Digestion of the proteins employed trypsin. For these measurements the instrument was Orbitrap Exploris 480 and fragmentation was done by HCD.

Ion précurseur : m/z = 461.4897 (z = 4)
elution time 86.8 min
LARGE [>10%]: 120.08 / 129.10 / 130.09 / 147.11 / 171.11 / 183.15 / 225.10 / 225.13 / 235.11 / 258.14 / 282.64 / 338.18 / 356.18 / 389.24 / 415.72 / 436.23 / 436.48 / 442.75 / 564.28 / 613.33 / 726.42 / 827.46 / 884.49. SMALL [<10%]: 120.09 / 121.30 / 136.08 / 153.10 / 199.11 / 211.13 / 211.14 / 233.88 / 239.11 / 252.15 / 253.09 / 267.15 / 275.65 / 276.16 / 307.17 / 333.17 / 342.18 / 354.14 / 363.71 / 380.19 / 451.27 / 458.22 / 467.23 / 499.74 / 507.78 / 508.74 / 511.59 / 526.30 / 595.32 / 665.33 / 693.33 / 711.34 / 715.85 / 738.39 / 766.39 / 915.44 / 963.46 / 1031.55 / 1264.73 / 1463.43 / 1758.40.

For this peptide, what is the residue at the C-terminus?
K, lysine.

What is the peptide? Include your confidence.
TPLTHDFFGTLSHIEK
Probability correct: 99%

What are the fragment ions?
mz,ion
147.11,y1+
276.16,y2+
389.24,y3+
526.30,y4+
613.33,y5+
307.17,y5++
726.42,y6+
363.71,y6++
827.46,y7+
884.49,y8+
442.75,y8++
1031.55,y9+
715.85,y12++
766.39,y13++
436.23,y15++++
199.11,b2+
275.65,b5++
333.17,b6++
508.74,b9++
129.10,y1-H2O+
130.09,y1-NH3+
258.14,y2-H2O+
595.32,y5-H2O+
499.74,b9-H2O++
171.11,a2+
183.15,internal-PL-CO
211.14,internal-PL
225.10,internal-SH
239.11,internal-TH
253.09,internal-HD
338.18,internal-LSH
354.14,internal-THD
380.19,internal-HIE
451.27,internal-LSHI
467.23,internal-LTHD
564.28,internal-PLTHD
711.34,internal-PLTHDF
120.08,imm(F)
436.48,y15++++ isotope